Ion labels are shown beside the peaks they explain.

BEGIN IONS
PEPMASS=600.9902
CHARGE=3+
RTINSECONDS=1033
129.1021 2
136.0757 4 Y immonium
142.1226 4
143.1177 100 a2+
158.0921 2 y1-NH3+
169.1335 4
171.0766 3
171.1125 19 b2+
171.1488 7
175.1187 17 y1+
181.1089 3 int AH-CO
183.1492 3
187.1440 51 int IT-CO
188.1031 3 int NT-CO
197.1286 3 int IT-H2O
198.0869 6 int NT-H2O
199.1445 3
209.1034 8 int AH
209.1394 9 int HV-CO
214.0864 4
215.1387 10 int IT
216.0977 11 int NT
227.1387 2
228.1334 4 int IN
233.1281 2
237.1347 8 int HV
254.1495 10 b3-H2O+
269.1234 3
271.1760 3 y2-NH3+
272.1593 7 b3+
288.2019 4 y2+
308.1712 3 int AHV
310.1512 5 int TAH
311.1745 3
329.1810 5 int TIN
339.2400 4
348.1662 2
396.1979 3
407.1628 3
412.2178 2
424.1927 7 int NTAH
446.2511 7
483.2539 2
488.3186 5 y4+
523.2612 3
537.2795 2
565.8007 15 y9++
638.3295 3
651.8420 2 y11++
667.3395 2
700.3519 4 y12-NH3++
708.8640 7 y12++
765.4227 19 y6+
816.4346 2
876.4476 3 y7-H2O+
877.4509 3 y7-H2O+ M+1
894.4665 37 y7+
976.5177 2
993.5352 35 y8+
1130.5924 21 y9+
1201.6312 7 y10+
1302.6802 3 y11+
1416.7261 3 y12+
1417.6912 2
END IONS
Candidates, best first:
* GITINTAHVEYNSLIR (99%)
PTMs: none
Formula: C79H129N23O25
Precursor mass error: -2.3 ppm
Intensity explained: 85%
Bond coverage: 12 of 15
Neutral mass: 1799.949 Da
Residues whose order the peaks leave open: G1-I2, Y11-N12, S13-L14

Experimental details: enzyme=trypsin. Instrument: Q Exactive, HCD.